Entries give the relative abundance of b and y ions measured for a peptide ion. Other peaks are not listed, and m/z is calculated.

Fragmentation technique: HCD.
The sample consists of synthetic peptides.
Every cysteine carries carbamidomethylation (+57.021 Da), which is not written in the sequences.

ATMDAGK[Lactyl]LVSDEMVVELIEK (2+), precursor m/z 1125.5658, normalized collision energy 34
1291.645 = 100 y11
1390.713 = 74 y12
502.324 = 69 y4
631.366 = 65 y5
1503.797 = 51 y13
730.435 = 51 y6
276.155 = 47 y2
147.113 = 36 y1
419.159 = 34 b4
389.239 = 32 y3
173.092 = 30 b2
1089.586 = 28 y9
1204.613 = 22 y10
1760.935 = 19 y15
547.218 = 17 b6
829.503 = 15 y7
747.334 = 14 b7
490.197 = 10 b5

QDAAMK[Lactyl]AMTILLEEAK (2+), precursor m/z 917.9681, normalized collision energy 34
1118.613 = 100 y10
315.130 = 71 b3
1591.843 = 68 y14
147.113 = 61 y1
1318.729 = 60 y11
1047.575 = 59 y9
702.403 = 58 y6
244.093 = 52 b2
1449.769 = 44 y12
386.167 = 44 b4
916.535 = 43 y8
476.235 = 43 y4
589.319 = 39 y5
218.150 = 34 y2
815.487 = 24 y7
517.208 = 19 b5
347.193 = 18 y3

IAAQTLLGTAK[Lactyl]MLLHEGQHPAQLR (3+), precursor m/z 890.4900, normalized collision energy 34
980.015 = 100 y17^2
1036.557 = 76 y18^2
1172.592 = 66 y10
584.352 = 52 y5
1143.623 = 44 y20^2
185.128 = 42 b2
1093.099 = 41 y19^2
175.119 = 40 y1
906.490 = 38 y8
1035.533 = 37 y9
1285.676 = 25 y11
721.410 = 21 y6
1398.760 = 19 y12
900.981 = 18 y15^2
951.504 = 16 y16^2
1529.801 = 15 y13
865.462 = 14 y14^2
1243.171 = 13 y22^2
485.272 = 12 b5
598.356 = 12 b6
586.800 = 11 y10^2
288.203 = 10 y2
256.166 = 10 b3
765.404 = 9 y13^2
1207.652 = 8 y21^2
384.224 = 7 b4
849.469 = 6 y7
643.342 = 6 y11^2
699.884 = 6 y12^2
416.262 = 5 y3
1278.689 = 4 y23^2
711.440 = 3 b7
425.238 = 3 y7^2